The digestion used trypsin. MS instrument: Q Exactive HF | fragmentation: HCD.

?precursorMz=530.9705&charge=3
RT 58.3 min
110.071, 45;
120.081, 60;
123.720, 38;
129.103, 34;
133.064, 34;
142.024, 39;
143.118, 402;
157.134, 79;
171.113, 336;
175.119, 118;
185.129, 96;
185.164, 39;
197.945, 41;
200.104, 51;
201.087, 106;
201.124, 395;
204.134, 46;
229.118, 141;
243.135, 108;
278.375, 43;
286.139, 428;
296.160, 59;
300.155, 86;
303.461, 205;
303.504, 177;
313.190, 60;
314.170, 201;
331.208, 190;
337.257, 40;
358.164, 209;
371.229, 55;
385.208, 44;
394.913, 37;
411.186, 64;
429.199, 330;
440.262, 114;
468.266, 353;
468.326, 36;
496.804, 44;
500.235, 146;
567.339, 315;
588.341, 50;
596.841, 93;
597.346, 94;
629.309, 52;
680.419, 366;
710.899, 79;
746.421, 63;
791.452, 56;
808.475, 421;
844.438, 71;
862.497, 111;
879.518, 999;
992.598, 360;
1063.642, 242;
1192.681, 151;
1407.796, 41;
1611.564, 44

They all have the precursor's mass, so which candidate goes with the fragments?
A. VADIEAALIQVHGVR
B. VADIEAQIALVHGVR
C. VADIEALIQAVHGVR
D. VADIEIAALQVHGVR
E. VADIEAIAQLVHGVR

It is E, VADIEAIAQLVHGVR.

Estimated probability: 99%
What each peak is:
175.119 y1
331.208 y3
468.266 y4
567.339 y5
680.419 y6
808.475 y7
879.518 y8
440.262 y8^2
992.598 y9
496.804 y9^2
1063.642 y10
1192.681 y11
596.841 y11^2
710.899 y13^2
746.421 y14^2
171.113 b2
286.139 b3
791.452 y7-NH3
862.497 y8-NH3
143.118 a2
157.134 internal AI-CO
185.129 internal AI
200.104 internal AQ
201.087 internal EA
201.124 internal DI-CO
229.118 internal DI
243.135 internal IE
296.160 internal IEA-H2O
300.155 internal ADI
314.170 internal IEA
358.164 internal DIE
385.208 internal EAIA
429.199 internal ADIE
110.071 immonium H
597.346 y11^2 M+1